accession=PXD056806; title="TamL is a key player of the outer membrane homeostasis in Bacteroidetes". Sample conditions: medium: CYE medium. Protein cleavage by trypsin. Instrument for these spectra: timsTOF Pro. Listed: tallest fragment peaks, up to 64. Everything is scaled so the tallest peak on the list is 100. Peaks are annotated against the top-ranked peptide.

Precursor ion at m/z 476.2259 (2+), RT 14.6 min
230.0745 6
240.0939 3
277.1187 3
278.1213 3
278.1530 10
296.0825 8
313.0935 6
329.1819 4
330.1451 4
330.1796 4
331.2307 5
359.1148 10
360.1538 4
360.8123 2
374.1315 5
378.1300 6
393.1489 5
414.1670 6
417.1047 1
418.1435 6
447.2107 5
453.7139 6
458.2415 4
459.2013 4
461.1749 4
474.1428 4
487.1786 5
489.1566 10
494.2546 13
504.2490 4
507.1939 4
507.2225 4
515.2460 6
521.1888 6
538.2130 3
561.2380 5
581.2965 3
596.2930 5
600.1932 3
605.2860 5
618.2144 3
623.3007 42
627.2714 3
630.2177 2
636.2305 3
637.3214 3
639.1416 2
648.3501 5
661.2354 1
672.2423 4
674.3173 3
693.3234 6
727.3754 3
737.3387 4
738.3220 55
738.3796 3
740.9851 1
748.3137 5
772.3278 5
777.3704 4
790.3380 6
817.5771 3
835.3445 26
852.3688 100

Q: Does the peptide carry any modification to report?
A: No.

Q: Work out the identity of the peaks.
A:
494.2546  y4
623.3007  y5
738.3220  y6
852.3688  y7
329.1819  y3-H2O
605.2860  y5-H2O
835.3445  y7-NH3
277.1187  internal EF
521.1888  internal DEFE

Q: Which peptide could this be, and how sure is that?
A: VNDEFEAK (confidence 99%)

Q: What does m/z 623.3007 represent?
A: The peak at m/z 623.3007 belongs to y5, i.e. the last 5 residues (EFEAK), charge 1+.

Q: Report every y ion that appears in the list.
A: y4, y5, y6 and y7.

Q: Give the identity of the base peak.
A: It is y7 at m/z 852.3688: the last 7 residues (NDEFEAK), charge 1+.

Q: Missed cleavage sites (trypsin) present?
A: No, none.